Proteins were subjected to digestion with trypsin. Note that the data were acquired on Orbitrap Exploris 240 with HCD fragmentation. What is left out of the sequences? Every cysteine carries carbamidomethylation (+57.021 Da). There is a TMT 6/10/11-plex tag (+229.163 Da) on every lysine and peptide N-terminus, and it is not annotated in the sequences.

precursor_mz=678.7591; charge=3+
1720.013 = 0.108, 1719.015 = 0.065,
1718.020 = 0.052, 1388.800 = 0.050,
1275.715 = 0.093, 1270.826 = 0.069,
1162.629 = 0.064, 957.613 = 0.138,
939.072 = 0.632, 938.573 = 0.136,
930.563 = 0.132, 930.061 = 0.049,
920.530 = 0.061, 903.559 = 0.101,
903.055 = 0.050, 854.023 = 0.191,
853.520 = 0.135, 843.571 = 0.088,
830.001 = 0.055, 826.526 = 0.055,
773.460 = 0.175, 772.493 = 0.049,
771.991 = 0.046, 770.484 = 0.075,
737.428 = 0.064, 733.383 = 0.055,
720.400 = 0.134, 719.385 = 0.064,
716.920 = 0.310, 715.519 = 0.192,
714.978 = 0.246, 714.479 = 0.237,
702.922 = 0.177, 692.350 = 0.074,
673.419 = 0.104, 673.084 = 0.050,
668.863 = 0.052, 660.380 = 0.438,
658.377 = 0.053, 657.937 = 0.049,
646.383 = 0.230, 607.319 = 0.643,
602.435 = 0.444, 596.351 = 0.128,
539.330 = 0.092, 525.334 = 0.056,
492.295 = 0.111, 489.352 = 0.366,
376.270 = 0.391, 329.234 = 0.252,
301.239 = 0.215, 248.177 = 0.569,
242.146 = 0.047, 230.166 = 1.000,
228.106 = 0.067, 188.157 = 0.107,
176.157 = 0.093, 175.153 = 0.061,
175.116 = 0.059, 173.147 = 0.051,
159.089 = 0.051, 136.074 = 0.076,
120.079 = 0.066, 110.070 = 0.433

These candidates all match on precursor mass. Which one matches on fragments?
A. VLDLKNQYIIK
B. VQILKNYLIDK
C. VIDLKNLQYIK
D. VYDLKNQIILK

D: VYDLKNQIILK. The b and y ion matches total 8 for A, 5 for B, 6 for C and 20 for D.

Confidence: near certain, 99%
Assignments: 376.270 y1 | 489.352 y2 | 602.435 y3 | 715.519 y4 | 843.571 y5 | 957.613 y6 | 657.937 y7^2 | 714.479 y8^2 | 771.991 y9^2 | 853.520 y10^2 | 329.234 b1 | 492.295 b2 | 607.319 b3 | 720.400 b4 | 539.330 b5^2 | 596.351 b6^2 | 660.380 b7^2 | 716.920 b8^2 | 773.460 b9^2 | 830.001 b10^2 | 301.239 a1 | 673.084 prec-NH3^3 | 242.146 internal QI | 136.074 imm Y | 230.166 tag ion | 673.419 prec-NH3^3+i | 714.978 y8^2+i | 772.493 y9^2+i | 854.023 y10^2+i